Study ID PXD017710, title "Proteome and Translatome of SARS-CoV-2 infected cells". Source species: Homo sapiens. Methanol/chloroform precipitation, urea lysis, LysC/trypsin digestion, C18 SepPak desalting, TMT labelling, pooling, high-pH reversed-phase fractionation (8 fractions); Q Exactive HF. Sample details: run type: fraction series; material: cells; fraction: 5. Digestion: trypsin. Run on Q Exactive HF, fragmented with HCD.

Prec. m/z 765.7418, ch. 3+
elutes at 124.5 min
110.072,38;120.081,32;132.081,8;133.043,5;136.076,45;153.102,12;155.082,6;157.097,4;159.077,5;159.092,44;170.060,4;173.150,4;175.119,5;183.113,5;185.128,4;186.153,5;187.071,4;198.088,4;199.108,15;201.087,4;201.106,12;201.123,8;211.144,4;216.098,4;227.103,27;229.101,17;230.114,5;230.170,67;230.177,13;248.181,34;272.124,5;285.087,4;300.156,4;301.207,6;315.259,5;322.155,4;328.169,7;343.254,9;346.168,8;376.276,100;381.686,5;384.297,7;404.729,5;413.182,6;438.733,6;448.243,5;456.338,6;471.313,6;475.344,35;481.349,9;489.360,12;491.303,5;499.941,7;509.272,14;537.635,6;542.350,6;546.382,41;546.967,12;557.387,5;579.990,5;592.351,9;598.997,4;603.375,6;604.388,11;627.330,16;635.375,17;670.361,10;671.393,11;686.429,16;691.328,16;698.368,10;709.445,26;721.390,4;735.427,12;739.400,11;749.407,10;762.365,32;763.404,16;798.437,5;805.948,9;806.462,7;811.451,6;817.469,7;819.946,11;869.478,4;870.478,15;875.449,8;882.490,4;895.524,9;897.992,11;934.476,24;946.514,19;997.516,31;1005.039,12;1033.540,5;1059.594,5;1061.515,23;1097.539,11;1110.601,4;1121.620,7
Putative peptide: [TMT6plex]-AM[Oxidation]QDALADLPEWYGIK[TMT6plex] (0.99)
Formula: C99[13C]8H165N21[15N]2O30S
Calculated mass: 2294.2023 Da
Error: +0.6 ppm
Share of listed intensity explained: 41%
Cleavages seen: 12 of 15
Protein: Leucine--tRNA ligase, mitochondrial (LARS2, Q15031)
Observed mass: 2294.204 Da
Order not shown by the fragments: Q3-D4, A7-D8, P10-E11
Peak labels:
* 376.28 = y1
* 230.17 = tag ion
* 136.08 = imm Y
* 159.09 = imm W
* 546.38 = y3
* 762.37 = b5
* 997.52 = b8-CH4SO
* 709.45 = y4
* 1061.52 = b8
* 627.33 = b4-CH4SO
* 691.33 = b4
* 489.36 = y2
* 698.37 = b5-CH4SO
* 895.52 = y5
* 875.45 = b6
* 1121.62 = y7
* 811.45 = b6-CH4SO
* 413.18 = int. PEW
* 301.21 = b1
* 448.24 = b2
* 300.16 = int. DAL
* 882.49 = b7-CH4SO
* 1110.60 = b9-CH4SO